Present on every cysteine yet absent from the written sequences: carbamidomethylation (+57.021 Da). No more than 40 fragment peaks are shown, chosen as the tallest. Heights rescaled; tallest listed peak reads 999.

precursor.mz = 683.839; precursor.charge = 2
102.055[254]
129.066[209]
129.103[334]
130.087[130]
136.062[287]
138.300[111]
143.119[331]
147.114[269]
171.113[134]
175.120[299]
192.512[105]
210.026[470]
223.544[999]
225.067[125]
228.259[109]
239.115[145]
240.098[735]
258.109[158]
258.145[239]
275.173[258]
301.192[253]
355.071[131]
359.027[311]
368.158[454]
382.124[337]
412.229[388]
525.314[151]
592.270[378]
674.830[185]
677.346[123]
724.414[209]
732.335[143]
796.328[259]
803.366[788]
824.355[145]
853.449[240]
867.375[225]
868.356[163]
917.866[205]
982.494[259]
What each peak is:
147.114 y1
275.173 y2
412.229 y3
525.314 y4
724.414 y6
853.449 y7
982.494 y8
129.103 y1-H2O
130.087 y1-NH3
258.145 y2-NH3
239.115 b2-H2O
240.098 b2-NH3
368.158 b3-NH3
824.355 b7-H2O
674.830 precursor-H2O++
102.055 imm E
Plausible peptides:
1) QQQEEAQLHQK (confidence 99%)
PTMs: none
Formula: C56H91N19O21
Calculated mass: 1365.6637 Da
Explained intensity: 40%
Protein match: Epsin-2 (ENT2, Q05785)
Residues: 388-398
Taxon: Saccharomyces cerevisiae
Precursor neutral mass: 1365.663 Da

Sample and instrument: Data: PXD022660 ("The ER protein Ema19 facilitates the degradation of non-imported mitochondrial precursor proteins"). The study covers Chlamydomonas reinhardtii and Saccharomyces cerevisiae. Sample conditions: material: cell lysate; medium: full medium with 2% glucose; extract: GFP-Trap co-immunoprecipitation, on-bead tryptic digest. The digesting enzyme was trypsin. What were the spectra measured on? Q Exactive HF. Multiply charged fragments may be listed at their singly charged m/z, since the data were charge-deconvoluted.